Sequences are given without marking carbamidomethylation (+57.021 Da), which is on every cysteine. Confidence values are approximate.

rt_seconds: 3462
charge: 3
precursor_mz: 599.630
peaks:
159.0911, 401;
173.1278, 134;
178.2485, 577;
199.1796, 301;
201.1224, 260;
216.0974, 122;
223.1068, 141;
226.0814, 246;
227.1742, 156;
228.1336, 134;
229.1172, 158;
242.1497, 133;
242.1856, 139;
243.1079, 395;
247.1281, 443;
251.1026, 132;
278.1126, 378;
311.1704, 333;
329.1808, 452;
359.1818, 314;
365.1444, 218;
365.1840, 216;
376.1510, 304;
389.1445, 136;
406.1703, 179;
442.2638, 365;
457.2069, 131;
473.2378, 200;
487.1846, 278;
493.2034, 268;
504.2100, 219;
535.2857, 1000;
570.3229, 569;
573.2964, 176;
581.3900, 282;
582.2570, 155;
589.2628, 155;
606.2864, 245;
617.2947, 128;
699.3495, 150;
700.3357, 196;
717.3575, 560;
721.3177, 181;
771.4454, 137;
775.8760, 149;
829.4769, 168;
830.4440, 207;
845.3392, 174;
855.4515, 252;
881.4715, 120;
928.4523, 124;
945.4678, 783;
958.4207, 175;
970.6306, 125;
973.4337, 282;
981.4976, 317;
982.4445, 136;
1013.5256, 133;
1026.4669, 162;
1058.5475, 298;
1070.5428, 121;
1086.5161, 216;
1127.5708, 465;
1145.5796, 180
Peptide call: LSQLQM[Oxidation]LDLSYNQLD, probability 0.99
Chemical formula: C77H125N19O28S
Monoisotopic mass: 1795.8662 Da
Share of listed intensity explained: 43%
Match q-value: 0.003
Termini: one end was not made by the enzyme
Residues whose order the peaks leave open: L1-S2, Y11-Q13, L14-D15
Peak labels: a2 at 173.1278, b2 at 201.1224, y2-H2O at 229.1172, y2 at 247.1281, b3-H2O at 311.1704, b3 at 329.1808, internal SYN at 365.1444, internal M[Oxidation]LD at 376.1510, internal YNQ at 406.1703, b4 at 442.2638, internal SYNQ at 493.2034, internal QM[Oxidation]LD at 504.2100, b5 at 570.3229, b6-H2O at 699.3495, b6-NH3 at 700.3357, b6 at 717.3575, y6-H2O at 721.3177, b7 at 830.4440, b8-CH4SO at 881.4715, b8 at 945.4678, b9 at 1058.5475, b10-H2O at 1127.5708, b10 at 1145.5796

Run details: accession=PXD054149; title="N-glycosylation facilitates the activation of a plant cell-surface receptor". Sample source (organism): Arabidopsis thaliana. Experimental condition: material: seedlings, MIK2-HA gel band; genotype: 35S::MIK2-HA overexpression; time: 2 weeks; medium: 1/2 MS plates; extract: anti-HA immunoprecipitation, in-gel trypsin digest. Proteins were digested with trypsin. The mass spectrometer used was Orbitrap Fusion Lumos, with HCD as the fragmentation method.